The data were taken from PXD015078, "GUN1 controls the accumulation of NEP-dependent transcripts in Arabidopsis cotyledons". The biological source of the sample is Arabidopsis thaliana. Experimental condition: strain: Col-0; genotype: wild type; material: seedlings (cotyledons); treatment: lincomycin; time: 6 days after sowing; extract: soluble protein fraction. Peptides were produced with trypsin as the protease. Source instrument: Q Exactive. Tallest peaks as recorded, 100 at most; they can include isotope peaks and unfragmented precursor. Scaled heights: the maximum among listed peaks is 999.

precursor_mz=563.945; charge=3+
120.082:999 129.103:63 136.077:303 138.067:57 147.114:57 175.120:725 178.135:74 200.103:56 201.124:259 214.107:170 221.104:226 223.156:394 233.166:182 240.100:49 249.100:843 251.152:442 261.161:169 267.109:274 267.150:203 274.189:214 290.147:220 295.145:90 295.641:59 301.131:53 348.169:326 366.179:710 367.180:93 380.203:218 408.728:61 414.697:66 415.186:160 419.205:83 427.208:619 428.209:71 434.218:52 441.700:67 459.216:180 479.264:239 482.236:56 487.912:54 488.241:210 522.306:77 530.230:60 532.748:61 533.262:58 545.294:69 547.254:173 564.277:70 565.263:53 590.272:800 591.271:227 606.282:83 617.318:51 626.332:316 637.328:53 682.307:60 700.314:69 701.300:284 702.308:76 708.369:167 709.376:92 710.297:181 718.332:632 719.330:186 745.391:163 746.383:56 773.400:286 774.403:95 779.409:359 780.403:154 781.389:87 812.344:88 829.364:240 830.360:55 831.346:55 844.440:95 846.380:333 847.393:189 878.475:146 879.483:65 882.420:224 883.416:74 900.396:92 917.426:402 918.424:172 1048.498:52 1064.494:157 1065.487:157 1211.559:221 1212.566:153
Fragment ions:
120.08 → imm F
136.08 → imm Y
175.12 → y1+
200.10 → int(AQ)
201.12 → a2+
214.11 → y3++
223.16 → int(HL-CO)
233.17 → int(LF-CO)
249.10 → int(EH-H2O)
251.15 → int(HL)
261.16 → int(LF)
267.11 → int(EH)
267.15 → int(FF-CO)
290.15 → y2+
295.15 → int(FF)
295.64 → y4++
301.13 → int(YH)
348.17 → b3-H2O+
366.18 → b3+
367.18 → b3+ iso1
414.70 → y6-H2O++
415.19 → y6-NH3++
427.21 → y3+
428.21 → y3+ iso1
459.22 → y7++
479.26 → b4+
532.75 → y8++
590.27 → y4+
591.27 → y4+ iso1
606.28 → y9++
626.33 → b5+
700.31 → y5-H2O+
701.30 → y5-NH3+
702.31 → y5-NH3+ iso1
718.33 → y5+
719.33 → y5+ iso1
773.40 → b6+
774.40 → b6+ iso1
829.36 → y6-NH3+
830.36 → y6-NH3+ iso1
844.44 → b7+
846.38 → y6+
900.40 → y7-NH3+
917.43 → y7+
918.42 → y7+ iso1
1064.49 → y8+
1211.56 → y9+
1212.57 → y9+ iso1
Best hit: VEHLFFAQQYHDR
Confidence in the match: 0.99
Other contenders: none
Modifications: none
Calculated mass: 1688.8059 Da
Bonds covered: 10 of 12
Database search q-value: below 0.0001
Order not shown by the fragments: V1-H3